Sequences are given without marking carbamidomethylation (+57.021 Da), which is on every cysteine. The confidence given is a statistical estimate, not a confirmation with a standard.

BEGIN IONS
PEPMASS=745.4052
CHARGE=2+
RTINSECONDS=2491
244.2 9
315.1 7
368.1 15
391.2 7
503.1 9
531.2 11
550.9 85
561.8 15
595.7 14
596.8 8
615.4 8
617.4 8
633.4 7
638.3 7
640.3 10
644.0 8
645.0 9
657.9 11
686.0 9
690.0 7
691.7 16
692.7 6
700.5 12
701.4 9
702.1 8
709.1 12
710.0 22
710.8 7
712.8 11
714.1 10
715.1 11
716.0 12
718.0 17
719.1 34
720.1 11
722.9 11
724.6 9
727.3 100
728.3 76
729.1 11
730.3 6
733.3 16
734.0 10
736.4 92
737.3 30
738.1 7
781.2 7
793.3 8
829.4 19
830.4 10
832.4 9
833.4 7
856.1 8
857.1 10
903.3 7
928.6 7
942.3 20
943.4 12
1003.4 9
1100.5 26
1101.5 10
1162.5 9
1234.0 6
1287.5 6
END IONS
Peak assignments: y2 +PK = 244.2 | y3 +A = 315.1 | y7 = 715.1 | y8 +N = 829.4 | y9 +I = 942.3 | y11 +GY = 1162.5 | y12^2+ +A = 617.4 | y13-NH3 = 1287.5 | b5-NH3 = 368.1 | b6-NH3 = 531.2 | precursor-H2O^2+ = 736.4 | y8 M+1 = 830.4 | y9 M+1 = 943.4
Match: QGAAGYINTTVVAPK
How sure: near certain
Modified residues: none | Elemental formula: C66H108N18O21 | Calculated monoisotopic mass: 1488.7936 Da | Precursor error: +1.5 ppm | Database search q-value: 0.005

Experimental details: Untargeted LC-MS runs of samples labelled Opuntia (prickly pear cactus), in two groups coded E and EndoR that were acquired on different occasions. Peptides were produced with trypsin as the protease. Ions fragmented via CID. Fragment masses are of low resolution, good to about 0.5 m/z.